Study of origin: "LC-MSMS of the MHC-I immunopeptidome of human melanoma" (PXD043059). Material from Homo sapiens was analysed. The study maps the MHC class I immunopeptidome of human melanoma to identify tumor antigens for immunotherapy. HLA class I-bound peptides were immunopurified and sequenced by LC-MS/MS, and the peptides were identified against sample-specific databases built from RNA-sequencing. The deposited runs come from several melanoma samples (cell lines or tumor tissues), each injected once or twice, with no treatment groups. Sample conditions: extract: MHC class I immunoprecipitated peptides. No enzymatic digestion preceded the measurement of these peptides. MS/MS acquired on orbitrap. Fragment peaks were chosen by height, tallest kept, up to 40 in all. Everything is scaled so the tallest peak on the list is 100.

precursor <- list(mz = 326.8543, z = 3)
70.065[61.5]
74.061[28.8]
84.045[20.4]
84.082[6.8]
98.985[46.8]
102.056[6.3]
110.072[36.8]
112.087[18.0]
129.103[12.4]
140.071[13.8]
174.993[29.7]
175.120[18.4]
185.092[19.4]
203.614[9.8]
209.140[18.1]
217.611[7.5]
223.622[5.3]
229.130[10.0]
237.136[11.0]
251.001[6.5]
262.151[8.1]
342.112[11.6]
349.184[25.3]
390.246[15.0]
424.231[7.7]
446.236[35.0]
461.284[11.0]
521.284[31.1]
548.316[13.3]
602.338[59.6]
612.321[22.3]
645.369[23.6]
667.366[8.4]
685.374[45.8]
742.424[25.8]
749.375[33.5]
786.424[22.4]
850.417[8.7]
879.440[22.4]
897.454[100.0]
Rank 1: HVPPSASKR (confidence 0.99)
PTMs: none
Elemental formula: C42H71N15O12
Monoisotopic mass: 977.5407 Da
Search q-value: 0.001
Source protein: Lysine-specific histone demethylase 2 (KDM1B, Q8NB78)
Protein positions: 683-691
Identified fragments:
70.065[61.5] immonium P
74.061[28.8] unassigned
84.045[20.4] unassigned
84.082[6.8] immonium K-NH3
98.985[46.8] unassigned
102.056[6.3] unassigned
110.072[36.8] immonium H
112.087[18.0] immonium R-NH3
129.103[12.4] unassigned
140.071[13.8] unassigned
174.993[29.7] unassigned
175.120[18.4] y1
185.092[19.4] unassigned
203.614[9.8] unassigned
209.140[18.1] a2
217.611[7.5] unassigned
223.622[5.3] unassigned
229.130[10.0] unassigned
237.136[11.0] b2
251.001[6.5] unassigned
262.151[8.1] unassigned
342.112[11.6] unassigned
349.184[25.3] unassigned
390.246[15.0] y3
424.231[7.7] unassigned
446.236[35.0] unassigned
461.284[11.0] y4
521.284[31.1] unassigned
548.316[13.3] y5
602.338[59.6] unassigned
612.321[22.3] unassigned
645.369[23.6] y6
667.366[8.4] unassigned
685.374[45.8] unassigned
742.424[25.8] y7
749.375[33.5] unassigned
786.424[22.4] b8-H2O
850.417[8.7] unassigned
879.440[22.4] unassigned
897.454[100.0] unassigned